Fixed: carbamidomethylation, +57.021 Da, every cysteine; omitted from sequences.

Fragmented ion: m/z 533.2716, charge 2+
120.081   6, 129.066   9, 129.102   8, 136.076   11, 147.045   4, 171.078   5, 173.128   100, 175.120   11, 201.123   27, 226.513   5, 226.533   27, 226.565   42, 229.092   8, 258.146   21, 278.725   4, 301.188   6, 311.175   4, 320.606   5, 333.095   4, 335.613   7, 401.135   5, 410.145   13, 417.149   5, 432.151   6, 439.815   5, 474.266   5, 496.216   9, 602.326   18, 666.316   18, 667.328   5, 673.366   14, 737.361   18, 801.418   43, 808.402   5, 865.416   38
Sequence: SLGAAGLM(ox)SSR
Posterior probability: 99%
Competing matches: nothing close
Modifications: oxidation on M8 | Precursor mass error: +0.2 ppm | Bond coverage: 6 of 10 | Order taken from the database: S1-L2, G6-L7, M8-S10
Assignments: 175.120 -> y1; 496.216 -> y4; 666.316 -> y6; 737.361 -> y7; 808.402 -> y8; 865.416 -> y9; 201.123 -> b2; 258.146 -> b3; 602.326 -> y6-CH4SO; 673.366 -> y7-CH4SO; 801.418 -> y9-CH4SO; 311.175 -> b4-H2O; 173.128 -> a2; 129.066 -> int. GA

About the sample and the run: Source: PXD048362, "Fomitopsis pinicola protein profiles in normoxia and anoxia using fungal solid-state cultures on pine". Derived from Fomitopsis pinicola. The protein sample was treated with trypsin for digestion. Note that the instrument was Orbitrap Exploris 480.